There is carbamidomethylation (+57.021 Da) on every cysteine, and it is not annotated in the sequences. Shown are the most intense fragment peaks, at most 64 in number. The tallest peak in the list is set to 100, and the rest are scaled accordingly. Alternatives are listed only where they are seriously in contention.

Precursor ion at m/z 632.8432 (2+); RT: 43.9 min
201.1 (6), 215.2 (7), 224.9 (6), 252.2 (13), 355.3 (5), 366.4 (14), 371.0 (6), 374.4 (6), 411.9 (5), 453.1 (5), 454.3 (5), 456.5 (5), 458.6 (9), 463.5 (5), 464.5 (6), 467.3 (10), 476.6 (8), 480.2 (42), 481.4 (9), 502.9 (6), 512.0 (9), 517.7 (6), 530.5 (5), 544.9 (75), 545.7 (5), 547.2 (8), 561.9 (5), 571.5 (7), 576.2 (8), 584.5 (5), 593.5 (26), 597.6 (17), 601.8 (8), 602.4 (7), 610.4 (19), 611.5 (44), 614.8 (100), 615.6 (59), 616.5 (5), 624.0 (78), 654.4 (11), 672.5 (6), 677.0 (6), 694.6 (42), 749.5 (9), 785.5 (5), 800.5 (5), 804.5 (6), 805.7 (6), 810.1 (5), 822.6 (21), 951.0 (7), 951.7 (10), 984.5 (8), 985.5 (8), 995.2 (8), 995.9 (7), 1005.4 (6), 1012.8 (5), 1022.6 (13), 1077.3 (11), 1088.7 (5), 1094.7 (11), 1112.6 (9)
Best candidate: ELAEQTLNNVK(+6)
Estimated probability: 99%
Monoisotopic mass: 1263.6766 Da
Explained intensity: 40%
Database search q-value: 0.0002
Taxon: Mus musculus
Assignments:
215.2 → a2
252.2 → y2
366.4 → y3
411.9 → y7++
467.3 → y8-H2O++
476.6 → y8++
480.2 → y4
512.0 → y9++
571.5 → b5
593.5 → y5
624.0 → precursor-H2O++
654.4 → b6-H2O
672.5 → b6
694.6 → y6
785.5 → b7
804.5 → y7-H2O
805.7 → y7-NH3
822.6 → y7
951.7 → y8
1022.6 → y9
1094.7 → b10-H2O
1112.6 → b10

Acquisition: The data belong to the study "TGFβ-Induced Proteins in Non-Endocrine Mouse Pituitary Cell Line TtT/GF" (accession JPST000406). The sample derives from Mus musculus. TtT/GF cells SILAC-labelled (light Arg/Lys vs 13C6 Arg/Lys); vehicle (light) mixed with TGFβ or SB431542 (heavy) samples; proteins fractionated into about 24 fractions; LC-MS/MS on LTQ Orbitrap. The sample: strain: TtT/GF; material: cultured cells; silac mix: vehicle (light) and TGFβ (heavy); fraction: fraction 3. Peptides were generated by digestion with trypsin. The peptides were measured on LTQ Orbitrap. MS2 resolution: low (0.5 m/z tolerance).